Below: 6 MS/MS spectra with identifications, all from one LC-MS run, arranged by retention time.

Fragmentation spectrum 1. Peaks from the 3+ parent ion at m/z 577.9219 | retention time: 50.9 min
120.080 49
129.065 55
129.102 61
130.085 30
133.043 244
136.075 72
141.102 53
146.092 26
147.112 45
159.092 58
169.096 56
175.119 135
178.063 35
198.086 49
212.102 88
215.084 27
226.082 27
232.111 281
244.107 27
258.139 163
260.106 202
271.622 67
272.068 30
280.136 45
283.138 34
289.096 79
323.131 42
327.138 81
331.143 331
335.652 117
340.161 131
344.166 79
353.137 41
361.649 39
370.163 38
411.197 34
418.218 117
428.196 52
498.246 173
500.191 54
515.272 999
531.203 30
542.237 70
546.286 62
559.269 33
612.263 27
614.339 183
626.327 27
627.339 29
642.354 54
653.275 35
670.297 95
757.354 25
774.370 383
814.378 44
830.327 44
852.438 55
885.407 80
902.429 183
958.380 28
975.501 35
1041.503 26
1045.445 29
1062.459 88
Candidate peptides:
- C[Carbamidomethyl]VAPNQC[Carbamidomethyl]QC[Carbamidomethyl]VPGWR (99%)
Mods: carbamidomethylation on C1, carbamidomethylation on C7 and carbamidomethylation on C9; Theoretical neutral mass: 1730.7440 Da; Share of listed intensity explained: 75%; Protein match: Platelet endothelial aggregation receptor 1 (PEAR1, Q5VY43); Species: Homo sapiens; Neutral mass: 1730.744 Da; Residues the ladder does not order: C1-V2, G12-W13
Peak annotations: 175.12 is y1; 418.22 is y3; 515.27 is y4; 258.14 is y4(2+); 614.34 is y5; 774.37 is y6; 902.43 is y7; 1062.46 is y8; 260.11 is b2; 331.14 is b3; 428.20 is b4; 542.24 is b5; 670.30 is b6; 830.33 is b7; 958.38 is b8; 498.25 is y4-17; 885.41 is y7-17; 653.28 is b6-17; 133.04 is a1; 232.11 is a2; 141.10 is internal AP-28; 169.10 is internal AP; 212.10 is internal PN; 244.11 is internal GW; 283.14 is internal APN; 289.10 is internal QC[Carbamidomethyl]; 340.16 is internal PNQ; 411.20 is internal APNQ; 500.19 is internal PNQC[Carbamidomethyl]; 159.09 is imm W

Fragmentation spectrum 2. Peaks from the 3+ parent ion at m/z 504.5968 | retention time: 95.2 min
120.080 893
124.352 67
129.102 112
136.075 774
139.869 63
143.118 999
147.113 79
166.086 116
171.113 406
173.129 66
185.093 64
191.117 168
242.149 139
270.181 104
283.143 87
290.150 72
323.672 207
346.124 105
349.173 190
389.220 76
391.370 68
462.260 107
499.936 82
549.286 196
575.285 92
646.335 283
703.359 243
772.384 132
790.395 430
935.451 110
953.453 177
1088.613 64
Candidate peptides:
- GIVAAFYSGPSLSDK (99%)
Mods: none; Theoretical neutral mass: 1510.7668 Da; Share of listed intensity explained: 87%; Protein match: Phosphatidylinositol-glycan-specific phospholipase D (GPLD1, P80108); Species: Homo sapiens; Neutral mass: 1510.769 Da; Residues the ladder does not order: G1-I2, A4-F6, S13-D14
Peak annotations: 147.11 is y1; 349.17 is y3; 462.26 is y4; 549.29 is y5; 646.34 is y6; 323.67 is y6(2+); 703.36 is y7; 790.40 is y8; 953.45 is y9; 171.11 is b2; 270.18 is b3; 129.10 is y1-18; 166.09 is y3-18(2+); 772.38 is y8-18; 935.45 is y9-18; 143.12 is a2; 185.09 is internal PS; 242.15 is internal VAA; 290.15 is internal AAF; 389.22 is internal VAAF; 120.08 is imm F; 136.08 is imm Y

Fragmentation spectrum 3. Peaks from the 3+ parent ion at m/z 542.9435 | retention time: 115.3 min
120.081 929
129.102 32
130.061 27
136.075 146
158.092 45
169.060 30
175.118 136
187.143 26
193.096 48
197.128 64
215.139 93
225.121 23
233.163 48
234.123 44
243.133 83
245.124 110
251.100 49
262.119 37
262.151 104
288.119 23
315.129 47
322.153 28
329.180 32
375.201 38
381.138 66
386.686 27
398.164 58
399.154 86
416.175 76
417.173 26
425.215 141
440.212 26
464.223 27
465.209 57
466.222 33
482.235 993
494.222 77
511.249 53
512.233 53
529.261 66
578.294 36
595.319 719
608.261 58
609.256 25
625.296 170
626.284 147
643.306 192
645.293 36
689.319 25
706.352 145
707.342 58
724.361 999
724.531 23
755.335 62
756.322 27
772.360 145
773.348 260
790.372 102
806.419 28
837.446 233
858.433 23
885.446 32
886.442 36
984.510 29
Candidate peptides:
- QGETLNFLEIGYSR (99%)
Mods: none; Theoretical neutral mass: 1625.8049 Da; Share of listed intensity explained: 88%; Protein match: Extracellular matrix protein 1 (ECM1, Q16610); Species: Homo sapiens; Neutral mass: 1625.809 Da; Residues the ladder does not order: Q1-E3
Peak annotations: 175.12 is y1; 262.15 is y2; 425.22 is y3; 482.24 is y4; 595.32 is y5; 724.36 is y6; 837.45 is y7; 984.51 is y8; 315.13 is b3; 416.18 is b4; 529.26 is b5; 643.31 is b6; 790.37 is b7; 245.12 is y2-17; 464.22 is y4-18; 465.21 is y4-17; 578.29 is y5-17; 706.35 is y6-18; 169.06 is b2-17; 398.16 is b4-18; 399.15 is b4-17; 511.25 is b5-18; 512.23 is b5-17; 625.30 is b6-18; 772.36 is b7-18; 773.35 is b7-17; 885.45 is b8-18; 158.09 is a2; 187.14 is internal TL-28; 197.13 is internal TL-18; 215.14 is internal TL; 225.12 is internal LE-18; 234.12 is internal NF-28; 243.13 is internal LE; 251.10 is internal YS; 262.12 is internal NF; 288.12 is internal GET; 329.18 is internal TLN; 375.20 is internal LNF; 120.08 is imm F; 136.08 is imm Y; 886.44 is b8-18+i

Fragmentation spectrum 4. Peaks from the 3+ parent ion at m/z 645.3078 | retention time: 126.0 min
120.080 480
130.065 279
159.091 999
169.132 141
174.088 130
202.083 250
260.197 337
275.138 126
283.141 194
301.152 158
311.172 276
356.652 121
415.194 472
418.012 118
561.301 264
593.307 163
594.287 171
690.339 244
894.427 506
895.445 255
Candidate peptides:
- NSVNPVWNEGFEWDLK (90%)
Mods: none; Theoretical neutral mass: 1932.9006 Da; Share of listed intensity explained: 82%; Protein match: Dysferlin (DYSF, O75923); Species: Homo sapiens; Neutral mass: 1932.902 Da; Residues the ladder does not order: N1-S2, P5-E9, G10-F11, W13-D14, L15-K16
Peak annotations: 260.20 is y2; 561.30 is y4; 690.34 is y5; 894.43 is y7; 202.08 is b2; 301.15 is b3; 415.19 is b4; 283.14 is b3-18; 593.31 is b6-18; 594.29 is b6-17; 174.09 is a2; 311.17 is internal VNP; 120.08 is imm F; 159.09 is imm W

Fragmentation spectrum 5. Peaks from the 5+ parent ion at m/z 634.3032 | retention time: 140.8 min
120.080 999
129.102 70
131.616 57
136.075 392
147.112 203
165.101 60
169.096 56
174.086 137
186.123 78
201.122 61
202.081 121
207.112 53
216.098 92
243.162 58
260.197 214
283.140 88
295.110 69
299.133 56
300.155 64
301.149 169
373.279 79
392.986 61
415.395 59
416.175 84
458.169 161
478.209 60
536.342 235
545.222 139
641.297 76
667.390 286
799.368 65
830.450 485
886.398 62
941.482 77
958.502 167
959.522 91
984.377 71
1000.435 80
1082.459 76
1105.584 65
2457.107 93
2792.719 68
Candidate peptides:
- NSVDELNNNVEAVSQTSSSSFQYMYLLK (99%)
Mods: none; Theoretical neutral mass: 3166.4765 Da; Share of listed intensity explained: 78%; Protein match: Fibrinogen beta chain (FGB, P02675); Species: Homo sapiens; Neutral mass: 3166.480 Da; Residues the ladder does not order: N1-S2, L6-N8, V10-S20
Peak annotations: 147.11 is y1; 260.20 is y2; 373.28 is y3; 536.34 is y4; 667.39 is y5; 830.45 is y6; 958.50 is y7; 1105.58 is y8; 202.08 is b2; 301.15 is b3; 416.18 is b4; 545.22 is b5; 886.40 is b8; 1000.44 is b9; 129.10 is y1-18; 941.48 is y7-17; 283.14 is b3-18; 1082.46 is b10-17; 174.09 is a2; 216.10 is internal SQ; 295.11 is internal YM; 300.16 is internal VEA; 120.08 is imm F; 136.08 is imm Y

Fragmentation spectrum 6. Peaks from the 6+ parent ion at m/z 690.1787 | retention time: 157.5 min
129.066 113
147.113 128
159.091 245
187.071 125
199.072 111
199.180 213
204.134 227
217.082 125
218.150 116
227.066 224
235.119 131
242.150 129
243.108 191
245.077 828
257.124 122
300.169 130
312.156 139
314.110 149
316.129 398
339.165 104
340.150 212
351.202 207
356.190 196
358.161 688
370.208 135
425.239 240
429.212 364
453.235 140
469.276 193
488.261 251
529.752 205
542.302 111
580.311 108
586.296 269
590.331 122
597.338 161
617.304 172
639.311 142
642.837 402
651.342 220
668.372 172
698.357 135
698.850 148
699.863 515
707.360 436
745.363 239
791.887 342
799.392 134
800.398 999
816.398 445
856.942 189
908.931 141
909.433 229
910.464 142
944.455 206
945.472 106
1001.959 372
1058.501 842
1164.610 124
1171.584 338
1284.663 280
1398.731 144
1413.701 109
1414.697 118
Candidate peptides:
- QNLLQAAGNVGQASGELLQQIGESDTDPHFQDALMQLAK (90%)
Mods: none; Theoretical neutral mass: 4135.0280 Da; Share of listed intensity explained: 30%; Protein match: Talin-1 (TLN1, Q9Y490); Species: Homo sapiens; Neutral mass: 4135.029 Da; Residues the ladder does not order: Q1-N2, A7-N9, V10-Q20, G22-E23, S24-D27, F30-L34, M35-L37
Peak annotations: 147.11 is y1; 218.15 is y2; 590.33 is y5; 1164.61 is y10; 651.34 is y11(2+); 1398.73 is y12; 699.86 is y12(2+); 908.93 is y16(2+); 1001.96 is y18(2+); 1058.50 is y19(2+); 243.11 is b2; 356.19 is b3; 469.28 is b4; 597.34 is b5; 668.37 is b6; 910.46 is b9; 799.39 is y14-17(2+); 339.17 is b3-17; 580.31 is b5-17; 257.12 is internal GQA; 370.21 is internal LQQ; 909.43 is y16(2+)+i
Looks chimeric with: EDLIWELLNQAQEHFGK (3+), giving 204.13 is y2; 245.08 is b2; 351.20 is y3; 358.16 is b3; 488.26 is y4; 617.30 is y5; 745.36 is y6; 816.40 is y7; 944.46 is y8; 1171.58 is y10; 1284.66 is y11; 1413.70 is y12

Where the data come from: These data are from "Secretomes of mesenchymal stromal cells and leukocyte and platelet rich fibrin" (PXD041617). Sample source (organism): Homo sapiens. Recorded for this sample: material: L-PRF conditioned medium; extract: conditioned medium, 3 kDa ultrafiltration. Digested with trypsin. Instrument and fragmentation method: LTQ Orbitrap Elite, HCD.